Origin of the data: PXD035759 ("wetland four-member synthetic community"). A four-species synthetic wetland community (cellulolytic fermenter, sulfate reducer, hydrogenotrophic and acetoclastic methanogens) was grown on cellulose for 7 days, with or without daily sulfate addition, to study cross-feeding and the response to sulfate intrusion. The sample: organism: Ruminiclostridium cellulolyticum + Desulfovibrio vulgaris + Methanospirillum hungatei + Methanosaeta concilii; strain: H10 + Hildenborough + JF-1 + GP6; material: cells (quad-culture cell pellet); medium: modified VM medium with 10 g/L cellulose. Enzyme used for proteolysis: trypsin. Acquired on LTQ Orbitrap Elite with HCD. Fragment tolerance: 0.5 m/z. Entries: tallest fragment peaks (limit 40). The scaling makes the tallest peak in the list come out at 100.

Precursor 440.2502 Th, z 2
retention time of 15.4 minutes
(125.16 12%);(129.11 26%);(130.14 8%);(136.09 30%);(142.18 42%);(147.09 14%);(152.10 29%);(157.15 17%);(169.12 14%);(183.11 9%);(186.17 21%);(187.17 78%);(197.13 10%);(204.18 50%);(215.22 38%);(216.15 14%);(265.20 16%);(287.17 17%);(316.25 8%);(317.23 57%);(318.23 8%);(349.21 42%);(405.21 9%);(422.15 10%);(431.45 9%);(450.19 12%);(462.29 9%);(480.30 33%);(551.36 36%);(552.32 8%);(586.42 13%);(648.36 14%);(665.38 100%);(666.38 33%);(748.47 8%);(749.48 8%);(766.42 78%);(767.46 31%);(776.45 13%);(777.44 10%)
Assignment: LTNAYLGK
Reliability: 99%
Modified residues: none | Mass error: -0.4 ppm | Share of listed intensity explained: 68% | Cleavages seen: 7 of 7 | Protein match: Propeptide PepSY amd peptidase M4 (Ccel_1339, B8I195) | Residues: 318-325 | Taxon: Ruminiclostridium cellulolyticum | Neutral mass: 878.486 Da | Order not fixed by the main ion series: none
Fragment assignments:
129.11: y1-H2O
136.09: immonium Y
147.09: y1
186.17: y2-H2O
187.17: a2
197.13: b2-H2O
204.18: y2
215.22: b2
317.23: y3
431.45: precursor-H2O^2
462.29: y4-H2O
480.30: y4
551.36: y5
552.32: y5 13C
648.36: y6-NH3 or a6
665.38: y6
666.38: y6 13C
766.42: y7
767.46: y7 13C